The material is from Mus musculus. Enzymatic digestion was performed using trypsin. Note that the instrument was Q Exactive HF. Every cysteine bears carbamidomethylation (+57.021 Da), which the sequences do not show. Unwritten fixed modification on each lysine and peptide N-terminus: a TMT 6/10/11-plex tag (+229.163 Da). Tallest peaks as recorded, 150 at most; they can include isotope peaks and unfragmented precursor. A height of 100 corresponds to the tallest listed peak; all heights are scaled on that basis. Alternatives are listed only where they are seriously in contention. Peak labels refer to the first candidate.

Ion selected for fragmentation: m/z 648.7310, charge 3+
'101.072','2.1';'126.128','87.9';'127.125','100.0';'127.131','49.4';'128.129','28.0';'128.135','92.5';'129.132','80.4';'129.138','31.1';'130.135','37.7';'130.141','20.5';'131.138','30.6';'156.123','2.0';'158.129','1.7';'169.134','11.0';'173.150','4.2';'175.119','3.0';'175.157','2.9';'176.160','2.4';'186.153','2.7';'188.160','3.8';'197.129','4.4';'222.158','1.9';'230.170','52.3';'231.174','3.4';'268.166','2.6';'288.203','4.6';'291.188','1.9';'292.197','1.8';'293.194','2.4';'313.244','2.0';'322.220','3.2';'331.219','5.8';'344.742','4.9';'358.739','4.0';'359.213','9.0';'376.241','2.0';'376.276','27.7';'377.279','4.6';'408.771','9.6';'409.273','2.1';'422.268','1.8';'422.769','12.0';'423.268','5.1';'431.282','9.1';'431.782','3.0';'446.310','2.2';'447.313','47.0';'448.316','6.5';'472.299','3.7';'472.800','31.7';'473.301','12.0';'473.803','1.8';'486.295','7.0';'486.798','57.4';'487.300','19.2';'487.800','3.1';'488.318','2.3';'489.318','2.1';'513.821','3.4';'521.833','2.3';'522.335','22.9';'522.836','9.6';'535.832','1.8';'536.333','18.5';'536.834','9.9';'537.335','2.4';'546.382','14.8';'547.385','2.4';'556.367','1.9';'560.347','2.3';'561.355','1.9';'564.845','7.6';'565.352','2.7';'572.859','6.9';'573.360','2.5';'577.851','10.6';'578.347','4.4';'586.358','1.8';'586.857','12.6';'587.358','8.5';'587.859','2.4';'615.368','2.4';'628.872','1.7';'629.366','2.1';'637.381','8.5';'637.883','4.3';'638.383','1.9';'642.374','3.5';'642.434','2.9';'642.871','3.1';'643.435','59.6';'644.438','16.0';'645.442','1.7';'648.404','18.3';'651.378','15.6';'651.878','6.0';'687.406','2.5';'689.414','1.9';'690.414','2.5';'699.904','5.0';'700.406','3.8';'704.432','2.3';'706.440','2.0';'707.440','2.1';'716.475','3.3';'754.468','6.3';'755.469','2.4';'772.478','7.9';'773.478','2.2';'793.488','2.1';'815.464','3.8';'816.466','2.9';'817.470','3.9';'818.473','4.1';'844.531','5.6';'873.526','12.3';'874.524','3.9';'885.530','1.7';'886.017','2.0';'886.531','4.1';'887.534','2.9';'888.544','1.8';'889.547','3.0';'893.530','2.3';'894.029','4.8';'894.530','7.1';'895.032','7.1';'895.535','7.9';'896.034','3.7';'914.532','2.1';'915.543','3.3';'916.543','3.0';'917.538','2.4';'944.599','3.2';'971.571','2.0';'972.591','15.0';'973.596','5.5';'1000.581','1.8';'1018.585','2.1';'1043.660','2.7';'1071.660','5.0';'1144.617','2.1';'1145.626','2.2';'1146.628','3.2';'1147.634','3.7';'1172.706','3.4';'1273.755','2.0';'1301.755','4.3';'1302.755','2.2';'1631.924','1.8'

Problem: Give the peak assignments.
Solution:
ion	m/z
y(1) +K	376.276
y(2) +A	447.313
y(3) +V	546.382
y(4) +P	643.435
y(4) 2+	322.220
y(5) +E	772.478
y(6) +T	873.526
y(10) 2+	793.488
b(1) +E	359.213
b(2) +K	716.475
b(2) 2+	358.739
b(3) +Q	844.531
b(3) 2+	422.769
b(4) +Q	972.591
b(4) 2+	486.798
b(5) +V	1071.660
b(5) 2+	536.333
b(6) +T	1172.706
b(6) 2+	586.857
b(7) +E	1301.755
b(7) 2+	651.378
b(8) 2+ +P	699.904
y(5)-H2O	754.468
b(6)-H2O 2+	577.851
b(7)-H2O 2+	642.374
a(1)	331.219
a(4)	944.599
a(5)	1043.660
a(7)	1273.755
internal PV-CO	169.134
internal PV	197.129
internal PVA	268.166
Q immonium	101.072
intact tag	230.170
reporter ion	126.128
reporter ion	127.125
reporter ion	127.131
reporter ion	128.129
reporter ion	128.135
reporter ion	129.132
reporter ion	129.138
reporter ion	130.135
reporter ion	130.141
reporter ion	131.138
intact tag isotope	231.174
y(1) isotope	377.279
b(3) 2+ isotope	423.268
y(2) isotope	448.316
b(4) 2+ isotope	487.300
b(4) 2+ 2nd isotope	487.800
b(5) 2+ isotope	536.834
b(5) 2+ 2nd isotope	537.335
y(3) isotope	547.385
b(6)-H2O 2+ isotope	578.347
b(6) 2+ isotope	587.358
b(6) 2+ 2nd isotope	587.859
b(7)-H2O 2+ isotope	642.871
y(4) isotope	644.438
y(4) 2nd isotope	645.442
b(7) 2+ isotope	651.878
b(8) 2+ isotope	700.406
y(5)-H2O isotope	755.469
y(5) isotope	773.478
y(6) isotope	874.524
b(4) isotope	973.596
b(7) isotope	1302.755

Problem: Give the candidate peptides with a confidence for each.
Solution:
1. EKQQVTEPVAK | very high